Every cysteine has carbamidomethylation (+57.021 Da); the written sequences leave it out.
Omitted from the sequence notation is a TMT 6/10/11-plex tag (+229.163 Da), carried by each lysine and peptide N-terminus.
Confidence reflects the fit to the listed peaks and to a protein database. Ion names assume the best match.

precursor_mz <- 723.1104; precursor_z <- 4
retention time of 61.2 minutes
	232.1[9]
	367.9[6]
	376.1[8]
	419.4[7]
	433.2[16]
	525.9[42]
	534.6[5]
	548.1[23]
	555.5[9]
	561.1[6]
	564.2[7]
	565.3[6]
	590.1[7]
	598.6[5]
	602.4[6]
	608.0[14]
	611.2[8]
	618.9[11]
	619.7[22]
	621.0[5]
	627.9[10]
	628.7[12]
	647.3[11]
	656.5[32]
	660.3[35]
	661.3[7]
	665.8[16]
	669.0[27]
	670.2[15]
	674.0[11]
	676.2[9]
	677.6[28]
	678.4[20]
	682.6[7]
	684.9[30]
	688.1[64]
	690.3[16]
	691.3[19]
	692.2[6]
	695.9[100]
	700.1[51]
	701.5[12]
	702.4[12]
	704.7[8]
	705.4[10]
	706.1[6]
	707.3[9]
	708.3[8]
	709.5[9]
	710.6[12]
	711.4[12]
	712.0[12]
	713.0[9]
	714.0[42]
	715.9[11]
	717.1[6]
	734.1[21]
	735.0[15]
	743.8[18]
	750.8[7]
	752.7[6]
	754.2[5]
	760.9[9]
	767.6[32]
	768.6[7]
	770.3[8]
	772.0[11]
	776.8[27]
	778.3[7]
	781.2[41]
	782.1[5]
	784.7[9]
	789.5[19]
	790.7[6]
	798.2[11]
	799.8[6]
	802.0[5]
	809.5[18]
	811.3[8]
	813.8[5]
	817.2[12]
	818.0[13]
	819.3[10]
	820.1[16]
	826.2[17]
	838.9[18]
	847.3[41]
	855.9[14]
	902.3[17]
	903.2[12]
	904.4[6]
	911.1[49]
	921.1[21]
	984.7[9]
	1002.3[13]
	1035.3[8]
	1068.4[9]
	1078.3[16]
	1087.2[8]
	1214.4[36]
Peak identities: nothing assigned
Call: unidentified
Measured neutral mass: 2888.412 Da

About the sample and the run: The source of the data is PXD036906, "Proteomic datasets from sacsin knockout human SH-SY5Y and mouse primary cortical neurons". The specimen is from Mus musculus. Proteins were proteolysed with trypsin. The method of fragmentation was CID. The fragment scans are low resolution (about ±0.5 m/z).